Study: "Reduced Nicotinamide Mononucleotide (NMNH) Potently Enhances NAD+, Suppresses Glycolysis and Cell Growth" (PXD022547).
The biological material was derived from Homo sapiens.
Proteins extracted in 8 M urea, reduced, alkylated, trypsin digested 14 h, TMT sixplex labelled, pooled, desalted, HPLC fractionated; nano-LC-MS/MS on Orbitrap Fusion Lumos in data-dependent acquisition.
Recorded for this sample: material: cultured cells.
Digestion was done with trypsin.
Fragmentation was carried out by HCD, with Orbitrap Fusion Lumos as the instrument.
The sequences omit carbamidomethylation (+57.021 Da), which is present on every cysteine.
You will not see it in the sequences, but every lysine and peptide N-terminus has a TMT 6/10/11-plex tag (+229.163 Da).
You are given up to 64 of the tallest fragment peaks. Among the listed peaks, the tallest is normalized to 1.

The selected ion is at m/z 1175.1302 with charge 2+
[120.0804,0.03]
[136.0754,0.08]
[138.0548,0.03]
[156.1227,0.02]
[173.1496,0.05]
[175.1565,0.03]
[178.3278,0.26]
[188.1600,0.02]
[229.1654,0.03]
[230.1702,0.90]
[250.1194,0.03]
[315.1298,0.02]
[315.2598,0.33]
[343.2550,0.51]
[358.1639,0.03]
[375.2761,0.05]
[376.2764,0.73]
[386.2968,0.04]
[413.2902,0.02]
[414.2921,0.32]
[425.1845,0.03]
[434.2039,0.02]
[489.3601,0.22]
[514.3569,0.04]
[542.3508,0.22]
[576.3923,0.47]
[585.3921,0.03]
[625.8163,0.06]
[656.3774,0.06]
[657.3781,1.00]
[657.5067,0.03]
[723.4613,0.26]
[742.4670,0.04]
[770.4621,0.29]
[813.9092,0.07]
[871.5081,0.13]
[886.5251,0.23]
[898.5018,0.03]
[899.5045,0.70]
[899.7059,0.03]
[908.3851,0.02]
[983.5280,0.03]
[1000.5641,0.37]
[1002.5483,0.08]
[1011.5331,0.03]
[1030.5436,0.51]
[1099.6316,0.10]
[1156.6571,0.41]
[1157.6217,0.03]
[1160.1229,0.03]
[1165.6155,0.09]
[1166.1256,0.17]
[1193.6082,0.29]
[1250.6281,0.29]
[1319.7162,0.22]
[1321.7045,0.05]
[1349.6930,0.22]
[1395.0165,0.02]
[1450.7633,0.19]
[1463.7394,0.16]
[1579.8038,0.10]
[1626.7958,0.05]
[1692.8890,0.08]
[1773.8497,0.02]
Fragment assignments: 376.28 (y1 +K), 489.36 (y2 +I), 576.39 (y3 +S), 723.46 (y4 +F), 886.53 (y5 +Y), 1000.56 (y6 +N), 1099.63 (y7 +V), 1156.66 (y8 +G), 1319.72 (y9 +Y), 1450.76 (y10 +M), 1579.80 (y11 +E), 1692.89 (y12 +L), 343.26 (b1 +I), 414.29 (b2 +A), 542.35 (b3 +Q), 657.38 (b4 +D), 770.46 (b5 +L), 899.50 (b6 +E), 1030.54 (b7 +M), 1193.61 (b8 +Y), 1250.63 (b9 +G), 1349.69 (b10 +V), 1463.74 (b11 +N), 1626.80 (b12 +Y), 315.26 (a1), 386.30 (a2), 514.36 (a3), 742.47 (a5), 871.51 (a6), 1002.55 (a7), 1165.62 (a8), 1321.70 (a10), 1166.13 (precursor-H2O++), 315.13 (internal AQD), 358.16 (internal DLE), 425.18 (internal NYF), 434.20 (internal YGVN), 120.08 (Imm-F), 136.08 (Imm-Y), 230.17 (cleaved tag)
Call: IAQDLEMYGVNYFSIK
How sure: 0.99
Modified residues: only the fixed ones; Molecular formula: C103[13C]8H171N21[15N]2O30S; Calculated mass: 2348.2492 Da; Mass error: -1.4 ppm; Explained intensity: 91%; Backbone bonds with an ion: 15 of 15; Source protein: Moesin (MSN, P26038); Organism: Homo sapiens; Observed mass: 2348.246 Da